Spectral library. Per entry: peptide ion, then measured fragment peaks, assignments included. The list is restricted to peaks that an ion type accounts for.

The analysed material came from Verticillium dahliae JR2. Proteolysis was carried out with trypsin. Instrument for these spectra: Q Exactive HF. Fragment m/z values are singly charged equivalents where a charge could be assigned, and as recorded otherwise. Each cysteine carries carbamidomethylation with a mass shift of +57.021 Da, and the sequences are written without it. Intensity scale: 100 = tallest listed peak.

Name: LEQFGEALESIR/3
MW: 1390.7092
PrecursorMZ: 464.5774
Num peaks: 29
101.072 4 imm(Q)
102.056 11 imm(E)
120.081 13 imm(F)
157.134 8 internal AL-CO
158.092 6 y1-NH3
173.129 5 internal SI-CO
175.119 25 y1
185.128 5 internal AL
187.072 11 internal GE
201.123 4 internal SI
215.139 12 a2
240.097 4 internal EQ-H2O
243.135 13 b2
258.107 12 internal EQ
271.176 5 y2-NH3
288.202 6 y2
334.139 6 internal FGE
371.192 14 b3
375.236 49 y3
462.196 4 internal EQFG
486.266 15 y4-H2O
504.278 100 y4
518.265 3 b4
575.283 4 b5
617.362 38 y5
688.400 17 y6
704.325 3 b6
775.363 4 b7
874.461 4 y8
Conf.: 0.99

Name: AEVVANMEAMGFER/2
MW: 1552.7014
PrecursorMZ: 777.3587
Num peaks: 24
120.081 6 imm(F)
158.092 2 y1-NH3
171.113 4 internal VA
171.150 10 internal VV-CO
173.093 19 a2
175.119 10 y1
186.088 3 internal AN
199.144 6 internal VV
201.087 63 b2
272.159 3 a3
300.155 44 b3
399.225 9 b4
508.253 14 y4
639.292 16 y5
710.330 30 y6
821.356 2 y7-H2O
839.372 31 y7
970.412 28 y8
1067.423 6 y9-NH3
1084.457 54 y9
1138.468 8 y10-NH3
1155.494 100 y10
1254.555 37 y11
1353.620 8 y12
Conf.: 0.99

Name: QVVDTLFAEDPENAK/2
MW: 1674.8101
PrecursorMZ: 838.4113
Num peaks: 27
120.081 22 imm(F)
129.102 7 y1-H2O
200.140 56 a2
210.123 16 b2-H2O
215.138 7 internal TL
217.081 7 internal DT
228.134 27 b2
245.077 6 internal ED
298.139 19 internal VDT-H2O
309.191 8 b3-H2O
310.175 7 b3-NH3
315.167 6 y3-NH3
316.151 6 internal VDT
332.193 14 y3
341.146 7 internal PEN
525.264 6 b5-H2O
526.246 6 b5-NH3
541.265 6 y5-NH3
558.289 100 y5
673.317 7 y6
802.355 15 y7
873.394 34 y8
1020.470 44 y9
1133.543 6 y10
1234.580 15 y11
1349.616 20 y12
1448.689 20 y13
Conf.: 0.99

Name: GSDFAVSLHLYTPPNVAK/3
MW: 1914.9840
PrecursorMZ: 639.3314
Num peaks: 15
136.076 23 imm(Y)
147.113 16 y1
242.078 39 b3-H2O
260.089 22 b3
309.155 13 internal PPN
338.182 15 internal SLH
528.309 14 y5
625.369 100 y6
726.416 27 y7
755.419 20 y14^2+
828.953 14 y15^2+
889.480 86 y8
1002.573 41 y9
1139.610 48 y10
1438.803 17 y13
Conf.: 0.90

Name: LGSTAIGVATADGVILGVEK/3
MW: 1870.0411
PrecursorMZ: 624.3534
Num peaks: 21
129.103 61 y1-H2O
145.098 11 internal TA-CO
147.113 19 y1
157.098 11 internal GV
171.113 22 b2
173.092 24 internal TA
258.145 24 b3
276.156 22 y2
317.145 10 internal GSTA
375.223 8 y3
412.218 9 b5-H2O
430.231 18 b5
432.244 71 y4
543.311 9 b6
545.332 82 y5
658.417 100 y6
681.393 9 b8-H2O
814.503 50 y8
929.532 56 y9
1000.560 30 y10
1101.599 25 y11
Conf.: 0.99